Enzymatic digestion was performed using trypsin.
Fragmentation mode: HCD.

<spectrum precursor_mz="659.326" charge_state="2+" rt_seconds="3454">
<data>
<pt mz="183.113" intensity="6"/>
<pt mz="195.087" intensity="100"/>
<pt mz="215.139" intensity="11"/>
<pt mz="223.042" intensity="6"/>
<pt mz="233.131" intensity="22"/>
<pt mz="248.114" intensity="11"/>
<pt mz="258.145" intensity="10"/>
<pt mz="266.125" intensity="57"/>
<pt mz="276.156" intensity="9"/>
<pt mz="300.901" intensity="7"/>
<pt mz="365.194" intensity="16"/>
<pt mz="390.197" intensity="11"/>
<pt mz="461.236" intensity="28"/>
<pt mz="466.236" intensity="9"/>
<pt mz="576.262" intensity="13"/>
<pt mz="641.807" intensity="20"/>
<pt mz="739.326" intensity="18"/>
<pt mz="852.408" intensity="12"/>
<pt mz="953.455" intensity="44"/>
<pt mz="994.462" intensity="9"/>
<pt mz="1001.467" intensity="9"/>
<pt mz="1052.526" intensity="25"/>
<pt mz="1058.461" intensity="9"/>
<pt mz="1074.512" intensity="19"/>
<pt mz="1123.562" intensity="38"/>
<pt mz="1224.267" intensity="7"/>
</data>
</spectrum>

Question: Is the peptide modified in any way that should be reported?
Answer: The answer is no.

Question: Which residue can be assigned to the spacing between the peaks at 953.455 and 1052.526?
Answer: The peaks are 99.071 apart, matching valine (V) with residue mass 99.068.

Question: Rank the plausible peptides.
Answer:
- GHAVTIYDANEK | 0.99

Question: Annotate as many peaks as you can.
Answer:
- 276.16: y2
- 390.20: y3
- 461.24: y4
- 576.26: y5
- 739.33: y6
- 852.41: y7
- 953.46: y8
- 1052.53: y9
- 1123.56: y10
- 195.09: b2
- 266.13: b3
- 365.19: b4
- 466.24: b5
- 258.15: y2-H2O
- 248.11: b3-H2O
- 215.14: TI internal

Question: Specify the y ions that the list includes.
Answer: y2, y3, y4, y5, y6, y7, y8, y9 and y10.

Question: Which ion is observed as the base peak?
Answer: For m/z 195.087, the assignment is b2: the first 2 residues (GH), charge 1+.

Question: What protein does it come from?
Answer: Iron-sulfur cluster-binding protein, gltD family (CT2247, Q8KAB6), residues 165 to 176 (other genes whose proteins hold it: 1).

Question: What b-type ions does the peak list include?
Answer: b2, b3, b4 and b5.